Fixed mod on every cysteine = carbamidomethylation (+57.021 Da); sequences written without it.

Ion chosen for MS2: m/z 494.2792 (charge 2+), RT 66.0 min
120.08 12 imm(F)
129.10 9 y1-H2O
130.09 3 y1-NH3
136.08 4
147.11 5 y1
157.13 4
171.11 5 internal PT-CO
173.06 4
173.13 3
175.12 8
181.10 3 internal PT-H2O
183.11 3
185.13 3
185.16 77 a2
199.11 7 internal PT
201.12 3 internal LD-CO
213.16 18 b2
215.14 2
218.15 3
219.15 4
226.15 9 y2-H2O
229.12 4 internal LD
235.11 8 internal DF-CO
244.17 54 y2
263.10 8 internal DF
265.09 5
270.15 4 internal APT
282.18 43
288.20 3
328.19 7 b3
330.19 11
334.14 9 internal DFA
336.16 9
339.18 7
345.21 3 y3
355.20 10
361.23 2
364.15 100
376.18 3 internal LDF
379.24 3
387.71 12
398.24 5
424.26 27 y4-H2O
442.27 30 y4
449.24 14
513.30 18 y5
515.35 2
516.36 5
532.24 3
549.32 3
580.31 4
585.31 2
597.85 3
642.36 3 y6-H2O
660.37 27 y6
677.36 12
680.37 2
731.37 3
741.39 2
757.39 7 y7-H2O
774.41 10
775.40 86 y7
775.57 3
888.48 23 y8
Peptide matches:
1) VLDFAPTPK: 99%
Mods: none
Precursor error: +0.2 ppm
Matched intensity: 60%
Bond coverage: 8 of 8
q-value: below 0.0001
Source protein: mannose-6-phosphate isomerase (manA, O05898)
Residues: 299-307

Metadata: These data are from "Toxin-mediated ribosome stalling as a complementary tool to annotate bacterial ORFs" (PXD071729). The sample comes from Mycobacterium tuberculosis H37Rv. Protease: trypsin. The measurements were made on Orbitrap Eclipse.